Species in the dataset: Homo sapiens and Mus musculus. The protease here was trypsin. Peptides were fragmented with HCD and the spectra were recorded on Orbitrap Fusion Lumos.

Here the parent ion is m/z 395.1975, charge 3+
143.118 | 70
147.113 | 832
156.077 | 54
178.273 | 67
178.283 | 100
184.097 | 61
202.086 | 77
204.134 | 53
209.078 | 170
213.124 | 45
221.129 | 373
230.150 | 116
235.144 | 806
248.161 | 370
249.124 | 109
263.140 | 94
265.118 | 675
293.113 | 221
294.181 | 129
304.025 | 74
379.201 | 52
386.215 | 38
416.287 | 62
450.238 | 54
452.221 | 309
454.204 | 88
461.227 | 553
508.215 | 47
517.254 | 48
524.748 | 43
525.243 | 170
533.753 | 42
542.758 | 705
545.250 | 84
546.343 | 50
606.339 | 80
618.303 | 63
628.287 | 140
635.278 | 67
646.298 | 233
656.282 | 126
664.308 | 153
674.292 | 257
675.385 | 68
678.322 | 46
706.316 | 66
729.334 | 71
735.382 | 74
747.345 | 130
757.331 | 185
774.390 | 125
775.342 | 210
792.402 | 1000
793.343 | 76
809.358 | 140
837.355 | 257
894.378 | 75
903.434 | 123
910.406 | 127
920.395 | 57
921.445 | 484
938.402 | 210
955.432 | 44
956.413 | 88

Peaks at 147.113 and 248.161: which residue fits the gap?
The gap comes to 101.048. The residue that fits is threonine (T), residue mass 101.048.

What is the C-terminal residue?
Lysine, written K.

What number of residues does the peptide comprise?
10 residues in total.

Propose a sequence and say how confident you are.
VYEGERAMTK
ID confidence: 0.99

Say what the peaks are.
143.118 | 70 unassigned
147.113 | 832 y1
156.077 | 54 unassigned
178.273 | 67 unassigned
178.283 | 100 unassigned
184.097 | 61 unassigned
202.086 | 77 unassigned
204.134 | 53 unassigned
209.078 | 170 unassigned
213.124 | 45 unassigned
221.129 | 373 unassigned
230.150 | 116 y2-H2O
235.144 | 806 a2
248.161 | 370 y2
249.124 | 109 unassigned
263.140 | 94 b2
265.118 | 675 internal YE-CO
293.113 | 221 internal YE
294.181 | 129 unassigned
304.025 | 74 unassigned
379.201 | 52 y3
386.215 | 38 unassigned
416.287 | 62 unassigned
450.238 | 54 y4
452.221 | 309 y8-H2O 2+
454.204 | 88 unassigned
461.227 | 553 y8 2+
508.215 | 47 unassigned
517.254 | 48 unassigned
524.748 | 43 unassigned
525.243 | 170 unassigned
533.753 | 42 y9-H2O 2+
542.758 | 705 y9 2+
545.250 | 84 unassigned
546.343 | 50 unassigned
606.339 | 80 y5
618.303 | 63 unassigned
628.287 | 140 unassigned
635.278 | 67 unassigned
646.298 | 233 unassigned
656.282 | 126 unassigned
664.308 | 153 unassigned
674.292 | 257 unassigned
675.385 | 68 unassigned
678.322 | 46 unassigned
706.316 | 66 unassigned
729.334 | 71 unassigned
735.382 | 74 y6
747.345 | 130 unassigned
757.331 | 185 unassigned
774.390 | 125 y7-H2O
775.342 | 210 unassigned
792.402 | 1000 y7
793.343 | 76 unassigned
809.358 | 140 unassigned
837.355 | 257 unassigned
894.378 | 75 unassigned
903.434 | 123 y8-H2O
910.406 | 127 unassigned
920.395 | 57 unassigned
921.445 | 484 y8
938.402 | 210 unassigned
955.432 | 44 unassigned
956.413 | 88 unassigned

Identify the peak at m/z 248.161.
The m/z 248.161 peak is y2, meaning the last 2 residues (TK), charge 1+.

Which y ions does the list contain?
y1, y2, y3, y4, y5, y6, y7, y8 and y9.